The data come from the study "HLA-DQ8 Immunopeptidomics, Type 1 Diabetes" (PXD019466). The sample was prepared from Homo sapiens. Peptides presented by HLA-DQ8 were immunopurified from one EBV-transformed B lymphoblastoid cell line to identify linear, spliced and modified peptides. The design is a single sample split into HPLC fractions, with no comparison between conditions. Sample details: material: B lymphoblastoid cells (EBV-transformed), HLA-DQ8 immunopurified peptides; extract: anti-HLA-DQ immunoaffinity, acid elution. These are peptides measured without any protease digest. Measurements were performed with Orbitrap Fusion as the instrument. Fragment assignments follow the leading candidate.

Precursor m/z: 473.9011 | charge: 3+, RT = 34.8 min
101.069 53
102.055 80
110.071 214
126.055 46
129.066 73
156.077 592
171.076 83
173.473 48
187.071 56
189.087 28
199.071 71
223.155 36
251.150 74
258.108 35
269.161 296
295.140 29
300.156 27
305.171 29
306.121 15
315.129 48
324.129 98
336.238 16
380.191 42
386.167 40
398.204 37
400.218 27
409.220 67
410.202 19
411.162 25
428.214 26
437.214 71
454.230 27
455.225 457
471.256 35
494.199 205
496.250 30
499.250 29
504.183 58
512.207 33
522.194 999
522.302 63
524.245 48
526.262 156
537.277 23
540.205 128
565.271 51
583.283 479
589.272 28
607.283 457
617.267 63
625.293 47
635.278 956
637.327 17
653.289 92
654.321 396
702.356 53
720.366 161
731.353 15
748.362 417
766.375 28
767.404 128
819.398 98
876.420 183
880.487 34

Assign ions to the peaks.
156.077 is y1 +H | 269.161 is y2 +L | 398.204 is y3 +E | 455.225 is y4 +G | 526.262 is y5 +A | 583.283 is y6 +G | 654.321 is y7 +A | 767.404 is y8 +I | 880.487 is y9 +I | 540.205 is b5 | 653.289 is b6 +I | 766.375 is b7 +I | 251.150 is y2-H2O | 380.191 is y3-H2O | 437.214 is y4-H2O | 565.271 is y6-H2O | 199.071 is b2-H2O | 522.194 is b5-H2O | 635.278 is b6-H2O | 748.362 is b7-H2O | 819.398 is b8-H2O | 410.202 is b8-H2O^2 | 876.420 is b9-H2O | 102.055 is a1 | 189.087 is a2 | 512.207 is a5 | 625.293 is a6 | 101.069 is internal AG-CO | 129.066 is internal AG | 187.071 is internal GE | 258.108 is internal AGE | 300.156 is internal GEL | 306.121 is internal GEH-H2O | 315.129 is internal GAGE | 324.129 is internal GEH | 411.162 is internal SGEH | 110.071 is immonium H

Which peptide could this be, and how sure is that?
ESGEHIIAGAGELH, very high

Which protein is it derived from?
Elongation factor 2 (EEF2, P13639), residues 540 to 553.

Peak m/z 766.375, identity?
m/z: 766.375 | Ion: b7 | Description: the first 7 residues (ESGEHII), charge 1+